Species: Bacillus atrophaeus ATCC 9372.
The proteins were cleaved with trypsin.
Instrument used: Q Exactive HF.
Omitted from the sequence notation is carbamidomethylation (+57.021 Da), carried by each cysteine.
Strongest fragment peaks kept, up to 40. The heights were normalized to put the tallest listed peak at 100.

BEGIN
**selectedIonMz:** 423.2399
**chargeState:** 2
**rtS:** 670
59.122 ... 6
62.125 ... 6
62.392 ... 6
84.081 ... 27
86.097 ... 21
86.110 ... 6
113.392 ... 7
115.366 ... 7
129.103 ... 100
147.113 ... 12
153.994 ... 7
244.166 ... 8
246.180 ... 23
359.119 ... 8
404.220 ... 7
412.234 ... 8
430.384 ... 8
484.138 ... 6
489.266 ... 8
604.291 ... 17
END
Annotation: 147.113: y1, 246.180: y2, 489.266: y5, 604.291: y6, 129.103: y1-H2O, 359.119: int DGAD, 84.081: K-NH3 immonium, 86.097: L/I immonium
Peptide call: LKDGADVK
Assignment confidence: 0.90
Other contenders: KDIENVK (0.05)
Mods: none
Calculated mass: 844.4654 Da
Mass error: -0.2 ppm
Matched intensity: 73%
Precursor neutral mass: 844.465 Da
Residues whose order the peaks leave open: L1-K2, G4-D6